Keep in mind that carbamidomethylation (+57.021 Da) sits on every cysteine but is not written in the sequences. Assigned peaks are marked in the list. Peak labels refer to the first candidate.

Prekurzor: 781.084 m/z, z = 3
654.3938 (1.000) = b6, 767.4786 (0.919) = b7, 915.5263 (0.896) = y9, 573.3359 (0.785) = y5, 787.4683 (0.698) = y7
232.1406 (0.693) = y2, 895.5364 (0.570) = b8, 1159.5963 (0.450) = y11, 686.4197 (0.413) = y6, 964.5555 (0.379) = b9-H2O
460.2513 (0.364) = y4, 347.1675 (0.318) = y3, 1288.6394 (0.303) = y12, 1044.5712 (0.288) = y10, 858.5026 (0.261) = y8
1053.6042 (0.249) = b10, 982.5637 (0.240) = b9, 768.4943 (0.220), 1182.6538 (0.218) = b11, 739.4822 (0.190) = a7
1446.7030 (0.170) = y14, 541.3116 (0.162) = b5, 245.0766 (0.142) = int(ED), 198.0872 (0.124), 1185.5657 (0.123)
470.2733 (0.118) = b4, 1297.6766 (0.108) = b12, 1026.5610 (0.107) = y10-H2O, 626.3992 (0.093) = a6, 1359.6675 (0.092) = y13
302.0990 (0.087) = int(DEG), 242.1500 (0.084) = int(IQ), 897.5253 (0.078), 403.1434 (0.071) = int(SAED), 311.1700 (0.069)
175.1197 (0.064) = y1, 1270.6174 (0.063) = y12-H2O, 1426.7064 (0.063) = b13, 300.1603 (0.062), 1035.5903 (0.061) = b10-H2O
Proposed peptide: ARIEALIQSAEDEGATILLDGR
Match confidence: near certain, 99%
Mods: none | Calculated monoisotopic mass: 2340.2285 Da | Bonds covered: 18 of 21

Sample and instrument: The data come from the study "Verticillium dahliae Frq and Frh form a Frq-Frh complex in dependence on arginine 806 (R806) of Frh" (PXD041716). The sample derives from Verticillium dahliae JR2. The proteins underwent trypsin digestion. Run on Q Exactive HF. Processing: isotope clusters collapsed and converted to charge 1; other peaks left as measured.